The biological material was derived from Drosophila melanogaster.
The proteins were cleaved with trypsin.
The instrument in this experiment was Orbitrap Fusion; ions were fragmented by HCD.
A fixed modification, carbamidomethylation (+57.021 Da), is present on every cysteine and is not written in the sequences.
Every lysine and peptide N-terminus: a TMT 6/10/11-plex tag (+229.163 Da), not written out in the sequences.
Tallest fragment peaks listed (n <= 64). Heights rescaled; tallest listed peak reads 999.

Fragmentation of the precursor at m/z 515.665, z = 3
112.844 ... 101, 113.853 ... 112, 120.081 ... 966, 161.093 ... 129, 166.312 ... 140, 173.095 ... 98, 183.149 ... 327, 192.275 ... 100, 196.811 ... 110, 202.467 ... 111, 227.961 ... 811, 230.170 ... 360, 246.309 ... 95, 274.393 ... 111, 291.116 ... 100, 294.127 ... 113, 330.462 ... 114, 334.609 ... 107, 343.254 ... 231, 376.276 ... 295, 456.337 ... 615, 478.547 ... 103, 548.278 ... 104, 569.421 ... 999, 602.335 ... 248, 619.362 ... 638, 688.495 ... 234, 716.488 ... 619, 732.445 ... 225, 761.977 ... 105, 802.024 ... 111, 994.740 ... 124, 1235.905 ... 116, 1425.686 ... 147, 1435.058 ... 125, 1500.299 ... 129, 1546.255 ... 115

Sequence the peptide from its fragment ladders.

The 3+ precursor ion, m/z 515.665, has neutral mass 1543.973 Da.

Start at 19.018 (water plus a proton) and follow the y series from the C-terminus:
y1 376.276: +357.258 = K(+229.16)
y3 619.362: +243.086 = possibly D + Q, or E + N, or G + W
y4 732.445: +113.083 = L/I
From the final y ion to the full peptide (MH+): 812.54 = an unresolved gap

b series, reading in from the N-terminus, initial value a proton (1.007):
b1 343.254: +342.247 = L/I with the terminal +229.16
b2 456.337: +113.083 = L/I
b3 569.421: +113.084 = L/I
b4 716.488: +147.067 = F

Given the precursor mass, the b ion at 716.488 and the y ion at 732.445 break bonds that are 97.05 apart: P

Together the steps give LLLFPL[243.086]K, with each open stretch written as its mass. Mass does not tell L from I, so L stands for either.

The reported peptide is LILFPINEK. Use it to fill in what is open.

- NE: calculated 243.086, observed 243.086
The peptide's calculated mass is 1543.974 Da.

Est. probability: 0.99
Annotation: 376.276 y1, 619.362 y3, 732.445 y4, 343.254 b1, 456.337 b2, 569.421 b3, 716.488 b4, 602.335 y3-17, 688.495 a4, 120.081 immonium F, 230.170 cleaved tag